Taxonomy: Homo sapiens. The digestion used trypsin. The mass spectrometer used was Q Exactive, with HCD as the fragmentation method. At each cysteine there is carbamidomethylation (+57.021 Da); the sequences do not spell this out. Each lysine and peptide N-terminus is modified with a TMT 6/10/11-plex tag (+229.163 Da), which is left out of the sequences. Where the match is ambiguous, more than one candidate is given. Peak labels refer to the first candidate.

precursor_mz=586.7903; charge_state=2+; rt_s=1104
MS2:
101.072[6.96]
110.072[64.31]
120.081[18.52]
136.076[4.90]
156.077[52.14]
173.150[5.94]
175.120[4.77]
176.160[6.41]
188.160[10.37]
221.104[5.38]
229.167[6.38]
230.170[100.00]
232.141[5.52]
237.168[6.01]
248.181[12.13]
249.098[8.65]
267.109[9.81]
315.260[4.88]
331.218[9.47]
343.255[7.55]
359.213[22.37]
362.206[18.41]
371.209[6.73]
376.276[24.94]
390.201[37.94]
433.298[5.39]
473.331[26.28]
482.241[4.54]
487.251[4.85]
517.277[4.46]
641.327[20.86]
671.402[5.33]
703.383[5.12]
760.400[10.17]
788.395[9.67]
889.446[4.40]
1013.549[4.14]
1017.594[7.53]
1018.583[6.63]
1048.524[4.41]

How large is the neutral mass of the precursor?
The expression (m/z − 1.00728) × 2 evaluates to 1171.566 Da.

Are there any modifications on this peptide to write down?
No, none.

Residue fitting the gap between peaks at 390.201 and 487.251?
A residue mass of 97.053, that of proline (P), matches the observed gap of 97.050.

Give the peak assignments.
156.077 → y1 +H
390.201 → b1 +C
487.251 → b2 +P
641.327 → b4 +PG
788.395 → b5 +F
889.446 → b6 +T
267.109 → y2-NH3
362.206 → a1
760.400 → a5
101.072 → Q immonium
110.072 → H immonium
120.081 → F immonium
230.170 → cleaved tag

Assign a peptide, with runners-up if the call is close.
CPPGFTQH (confidence 0.99)

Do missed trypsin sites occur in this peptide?
It has none.

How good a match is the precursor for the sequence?
That is an error of +1.1 ppm, since the calculated m/z is 586.7896.

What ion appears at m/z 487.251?
m/z 487.251 is b2: the first 2 residues (CP), charge 1+.